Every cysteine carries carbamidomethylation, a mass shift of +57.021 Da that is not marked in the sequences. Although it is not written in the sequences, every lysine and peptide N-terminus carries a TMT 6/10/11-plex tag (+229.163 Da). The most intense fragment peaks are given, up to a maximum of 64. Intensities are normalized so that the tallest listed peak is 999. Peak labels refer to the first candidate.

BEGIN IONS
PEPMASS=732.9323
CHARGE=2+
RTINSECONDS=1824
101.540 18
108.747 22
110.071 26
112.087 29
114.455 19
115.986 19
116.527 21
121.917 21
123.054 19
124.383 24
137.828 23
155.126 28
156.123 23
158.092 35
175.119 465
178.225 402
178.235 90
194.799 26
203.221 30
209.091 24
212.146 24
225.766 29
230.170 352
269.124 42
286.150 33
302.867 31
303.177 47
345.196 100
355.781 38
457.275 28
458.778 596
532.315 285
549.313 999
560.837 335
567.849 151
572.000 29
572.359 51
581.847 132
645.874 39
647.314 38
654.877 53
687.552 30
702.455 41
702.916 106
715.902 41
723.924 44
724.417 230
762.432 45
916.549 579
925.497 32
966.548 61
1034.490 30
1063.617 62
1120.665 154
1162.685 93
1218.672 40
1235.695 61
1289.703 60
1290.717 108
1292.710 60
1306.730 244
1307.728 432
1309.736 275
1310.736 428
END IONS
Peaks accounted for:
y1	175.119
y2	303.177
y4	549.313
y7	1120.665
y7²⁺	560.837
b1	345.196
b2	702.455
b4	916.549
b4²⁺	458.778
b5	1063.617
b5²⁺	532.315
b6	1162.685
b6²⁺	581.847
b7²⁺	645.874
y1-NH3	158.092
y2-NH3	286.150
y5-NH3	647.314
precursor-H2O²⁺	723.924
precursor-NH3²⁺	724.417
int. KVD	572.359
imm(R-NH3)	112.087
whole tag	230.170
Proposed sequence: DKVDFVQR (prob. 0.98)
Modified residues: only the fixed ones
Molecular formula: C60[13C]8H111N15[15N]2O18
Precursor mass error: -0.1 ppm
Cleavages seen: 6 of 7
Order not fixed by the main ion series: V3-D4

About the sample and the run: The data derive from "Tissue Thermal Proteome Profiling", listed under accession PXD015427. This one is from Rattus norvegicus. The digesting enzyme was trypsin. Instrument: Q Exactive; fragmentation: HCD.